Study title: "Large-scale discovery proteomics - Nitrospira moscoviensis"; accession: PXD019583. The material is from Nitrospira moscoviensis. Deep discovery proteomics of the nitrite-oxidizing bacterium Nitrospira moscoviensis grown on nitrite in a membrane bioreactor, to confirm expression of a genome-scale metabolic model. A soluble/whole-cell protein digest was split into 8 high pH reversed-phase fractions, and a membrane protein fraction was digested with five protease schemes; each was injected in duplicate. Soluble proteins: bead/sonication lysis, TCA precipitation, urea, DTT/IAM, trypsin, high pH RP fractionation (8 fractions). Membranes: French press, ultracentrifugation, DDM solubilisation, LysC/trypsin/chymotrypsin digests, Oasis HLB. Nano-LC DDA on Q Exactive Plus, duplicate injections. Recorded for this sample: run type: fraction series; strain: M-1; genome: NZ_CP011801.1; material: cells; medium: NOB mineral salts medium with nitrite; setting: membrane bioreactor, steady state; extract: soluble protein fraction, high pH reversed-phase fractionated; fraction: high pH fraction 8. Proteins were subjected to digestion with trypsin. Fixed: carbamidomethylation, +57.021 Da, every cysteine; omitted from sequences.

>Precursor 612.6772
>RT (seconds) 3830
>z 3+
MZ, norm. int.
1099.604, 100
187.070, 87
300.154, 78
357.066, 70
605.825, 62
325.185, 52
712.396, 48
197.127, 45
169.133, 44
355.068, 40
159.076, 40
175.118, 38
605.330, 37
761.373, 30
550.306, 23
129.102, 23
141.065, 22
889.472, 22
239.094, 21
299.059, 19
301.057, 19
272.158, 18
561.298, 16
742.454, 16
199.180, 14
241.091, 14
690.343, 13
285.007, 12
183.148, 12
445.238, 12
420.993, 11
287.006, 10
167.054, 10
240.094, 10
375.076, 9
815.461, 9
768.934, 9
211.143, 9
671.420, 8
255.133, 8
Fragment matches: 1099.604 [y10], 187.070 [b2], 300.154 [b3], 605.825 [y11-NH3²⁺], 325.185 [internal PVQ], 712.396 [y13²⁺], 197.127 [internal PV], 169.133 [internal PV-CO], 159.076 [a2], 175.118 [y1], 605.330 [y11-H2O²⁺], 761.373 [y7], 550.306 [y10²⁺], 889.472 [y8], 272.158 [a3], 561.298 [y5], 690.343 [y6], 183.148 [internal LP-CO], 445.238 [y8²⁺], 768.934 [y14²⁺], 211.143 [internal LP]
Plausible peptides:
1. GELLPVQPLKAESALDR (99%)
PTMs: none; Elemental formula: C81H138N22O26; Matched intensity: 70%; Backbone bonds with an ion: 9 of 16; From protein: Small ribosomal subunit protein uS3 (rpsC, A0A0K2G9M2); Residues: 204-220; Neutral mass: 1835.010 Da